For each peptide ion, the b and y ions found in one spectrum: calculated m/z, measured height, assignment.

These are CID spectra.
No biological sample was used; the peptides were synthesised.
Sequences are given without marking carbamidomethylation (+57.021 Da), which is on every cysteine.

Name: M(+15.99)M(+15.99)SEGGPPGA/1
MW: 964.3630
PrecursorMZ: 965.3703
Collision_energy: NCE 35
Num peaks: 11
295.078 3 b2
341.182 100 y4
398.203 4 y5
455.225 5 y6
511.153 5 b4
568.174 12 b5
584.267 4 y7
625.196 9 b6
671.299 17 y8
722.248 7 b7
876.323 14 b9

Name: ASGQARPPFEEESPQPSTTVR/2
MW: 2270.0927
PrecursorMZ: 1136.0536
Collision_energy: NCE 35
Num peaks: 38
344.156 1 b4
375.235 2 y3
415.194 3 b5
476.283 3 y4
571.295 43 b6
660.367 19 y6
668.347 2 b7
693.818 2 b13^2+
742.344 1 b14^2+
788.426 3 y7
806.374 2 b15^2+
850.910 38 y15^2+
854.900 2 b16^2+
885.479 34 y8
912.469 8 b9
928.961 7 y16^2+
948.940 1 b18^2+
964.479 8 y17^2+
972.511 100 y9
999.464 1 b19^2+
1041.511 60 b10
1048.998 3 b20^2+
1057.019 20 y19^2+
1100.535 7 y20^2+
1101.553 36 y10
1170.554 37 b11
1230.596 55 y11
1299.596 70 b12
1359.639 13 y12
1386.628 25 b13
1483.681 2 b14
1506.707 8 y13
1603.760 9 y14
1611.740 43 b15
1700.813 100 y15
1795.825 4 b17
1896.872 2 b18
1997.920 2 b19

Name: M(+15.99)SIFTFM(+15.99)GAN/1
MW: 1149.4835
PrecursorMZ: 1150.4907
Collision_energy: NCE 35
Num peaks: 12
348.159 4 b3
408.155 16 y4
495.227 4 b4
555.223 42 y5
596.275 3 b5
656.271 59 y6
743.343 23 b6
803.339 52 y7
890.379 51 b7
916.423 19 y8
947.400 10 b8
1018.437 100 b9

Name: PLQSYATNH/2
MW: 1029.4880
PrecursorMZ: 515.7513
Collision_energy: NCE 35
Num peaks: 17
156.077 12 y1
211.144 51 b2
270.120 9 y2
339.203 65 b3
371.167 23 y3
410.683 8 y7^2+
426.235 16 b4
442.204 50 y4
467.225 6 y8^2+
589.298 15 b5
605.268 33 y5
660.335 11 b6
692.300 100 y6
761.383 4 b7
820.358 94 y7
875.426 13 b8
933.442 15 y8

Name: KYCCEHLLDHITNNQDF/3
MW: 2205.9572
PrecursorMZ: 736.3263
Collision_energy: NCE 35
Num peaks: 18
226.602 3 b3^2+
281.113 9 y2
439.668 6 b6^2+
496.210 6 b7^2+
523.215 3 y4
552.752 3 b8^2+
610.265 6 b9^2+
637.258 18 y5
665.325 3 y11^2+
678.795 18 b10^2+
785.861 15 b12^2+
842.882 30 b13^2+
851.389 3 y7
878.328 3 b6
899.904 42 b14^2+
963.933 100 b15^2+
1021.446 73 b16^2+
1039.938 15 y16^2+

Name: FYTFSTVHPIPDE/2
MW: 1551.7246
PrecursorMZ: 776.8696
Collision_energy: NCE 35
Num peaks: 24
263.087 2 y2
311.139 6 b2
360.140 53 y3
412.187 6 b3
473.224 2 y4
540.761 7 b9^2+
559.255 4 b4
570.277 11 y5
571.280 4 y10^2+
597.303 3 b10^2+
621.804 3 y11^2+
645.830 11 b11^2+
646.287 7 b5
703.343 7 b12^2+
707.336 17 y6
747.335 3 b6
806.404 8 y7
846.403 3 b7
907.452 14 y8
983.462 12 b8
994.484 20 y9
1141.552 19 y10
1193.599 100 b10
1242.600 24 y11